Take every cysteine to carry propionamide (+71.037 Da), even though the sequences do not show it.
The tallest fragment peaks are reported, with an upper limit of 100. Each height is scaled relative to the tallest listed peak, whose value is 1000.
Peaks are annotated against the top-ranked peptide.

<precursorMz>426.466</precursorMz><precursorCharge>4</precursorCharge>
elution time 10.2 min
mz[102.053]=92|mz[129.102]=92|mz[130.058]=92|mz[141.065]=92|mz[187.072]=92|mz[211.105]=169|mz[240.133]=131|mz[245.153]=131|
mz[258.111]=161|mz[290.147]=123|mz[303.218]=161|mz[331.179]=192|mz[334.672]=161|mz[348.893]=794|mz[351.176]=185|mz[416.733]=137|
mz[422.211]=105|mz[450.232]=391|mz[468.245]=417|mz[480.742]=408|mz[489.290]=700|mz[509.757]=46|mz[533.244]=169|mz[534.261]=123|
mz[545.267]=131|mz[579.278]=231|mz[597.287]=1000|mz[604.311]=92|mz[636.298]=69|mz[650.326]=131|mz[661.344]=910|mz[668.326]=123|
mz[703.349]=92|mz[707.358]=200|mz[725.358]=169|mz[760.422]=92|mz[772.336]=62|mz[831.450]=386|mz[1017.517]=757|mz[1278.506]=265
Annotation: 102.053: a1 | 129.102: y1-H2O | 187.072: internal GE | 211.105: b2-H2O | 245.153: y3^2 | 258.111: internal EAG | 303.218: y2 | 331.179: y5^2 | 334.672: b6-H2O^2 | 422.211: parent-NH3^4 | 468.245: b4-H2O | 480.742: y8^2 | 489.290: y3 | 597.287: b5-H2O | 604.311: y4 | 661.344: y5 | 668.326: b6-H2O | 725.358: b7-H2O | 760.422: y6 | 831.450: y7 | 1017.517: y9
Ranking: {"EVKEEAGEAVGDWRK": "almost certain, 99%"}
Chemical formula: C73H115N21O26 | Calculated mass: 1701.8322 Da | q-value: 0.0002 | Organism: Dicentrarchus labrax | Measured neutral mass: 1701.835 Da

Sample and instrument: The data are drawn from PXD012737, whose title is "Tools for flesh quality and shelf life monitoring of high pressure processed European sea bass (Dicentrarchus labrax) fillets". Source organism: Dicentrarchus labrax. Conditions of this sample: run type: pooled QC. Protein digestion was performed with trypsin. For these measurements the instrument was TripleTOF 5600.